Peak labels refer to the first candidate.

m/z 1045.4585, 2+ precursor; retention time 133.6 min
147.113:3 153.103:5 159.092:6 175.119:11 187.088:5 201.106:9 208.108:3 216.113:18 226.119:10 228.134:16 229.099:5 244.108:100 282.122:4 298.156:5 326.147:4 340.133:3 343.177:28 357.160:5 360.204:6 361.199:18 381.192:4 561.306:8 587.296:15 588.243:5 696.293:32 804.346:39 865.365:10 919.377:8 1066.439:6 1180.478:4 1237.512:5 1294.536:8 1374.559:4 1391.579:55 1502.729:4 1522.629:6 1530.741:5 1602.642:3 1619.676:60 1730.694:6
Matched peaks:
y1+	175.12
y2+	361.20
y4+	587.30
y6+	804.35
y7+	919.38
y8+	1066.44
y9+	1180.48
y10+	1237.51
y11+	1294.54
y12+	1391.58
y12++	696.29
y13+	1522.63
y14+	1619.68
b2+	244.11
b3+	343.18
y12-NH3+	1374.56
y14-NH3+	1602.64
y15-NH3+	1730.69
y15-H2O++	865.37
a2+	216.11
PM-CO internal	201.11
QP internal	226.12
VQ internal	228.13
PM internal	229.10
PGGN internal	326.15
QPM internal	357.16
PGGNFD internal	588.24
W immonium	159.09
Best hit: GWVQPMPGGNFDGC(cam)PEWR, probability 0.99
Formula: C93H128N26O26S2
Theoretical neutral mass: 2088.8935 Da
Precursor mass error: +4.3 ppm
Bonds covered: 14 of 17
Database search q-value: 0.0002
Source protein: GRAM domain-containing protein (C18B2.4, Q18075)
Precursor neutral mass: 2088.902 Da

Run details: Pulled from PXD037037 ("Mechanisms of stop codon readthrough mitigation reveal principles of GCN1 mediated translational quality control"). Species in the dataset: Caenorhabditis elegans and Homo sapiens. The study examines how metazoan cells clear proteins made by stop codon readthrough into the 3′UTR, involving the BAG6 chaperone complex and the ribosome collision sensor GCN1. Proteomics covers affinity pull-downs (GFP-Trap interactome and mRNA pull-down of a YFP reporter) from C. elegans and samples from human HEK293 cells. The protease used was trypsin. Measured on Q Exactive HF (HCD).